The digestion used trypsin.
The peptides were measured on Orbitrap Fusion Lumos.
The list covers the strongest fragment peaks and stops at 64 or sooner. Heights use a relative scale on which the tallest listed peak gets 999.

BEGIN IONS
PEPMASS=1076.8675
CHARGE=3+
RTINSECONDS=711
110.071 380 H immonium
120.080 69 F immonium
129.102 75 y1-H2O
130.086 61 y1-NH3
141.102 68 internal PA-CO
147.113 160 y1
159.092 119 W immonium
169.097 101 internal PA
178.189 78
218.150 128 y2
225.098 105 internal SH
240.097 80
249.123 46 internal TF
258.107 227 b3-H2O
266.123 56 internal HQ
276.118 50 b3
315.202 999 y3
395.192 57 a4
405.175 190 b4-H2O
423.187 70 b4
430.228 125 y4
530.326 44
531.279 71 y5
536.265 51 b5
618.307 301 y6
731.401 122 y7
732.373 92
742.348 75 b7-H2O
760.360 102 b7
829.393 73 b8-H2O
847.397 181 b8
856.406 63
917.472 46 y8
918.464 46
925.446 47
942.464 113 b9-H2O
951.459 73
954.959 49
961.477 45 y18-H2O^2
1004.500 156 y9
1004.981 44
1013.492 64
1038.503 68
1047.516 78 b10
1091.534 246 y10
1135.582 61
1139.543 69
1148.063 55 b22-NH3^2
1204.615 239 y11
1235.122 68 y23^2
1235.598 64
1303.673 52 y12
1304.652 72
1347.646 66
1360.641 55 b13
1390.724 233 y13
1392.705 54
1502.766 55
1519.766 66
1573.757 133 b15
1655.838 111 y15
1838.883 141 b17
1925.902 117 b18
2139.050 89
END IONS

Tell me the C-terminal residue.
Lysine, symbol K.

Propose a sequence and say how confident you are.
* SSTFLSHSISNQANVHQSVISSWLSTDPAK: 99%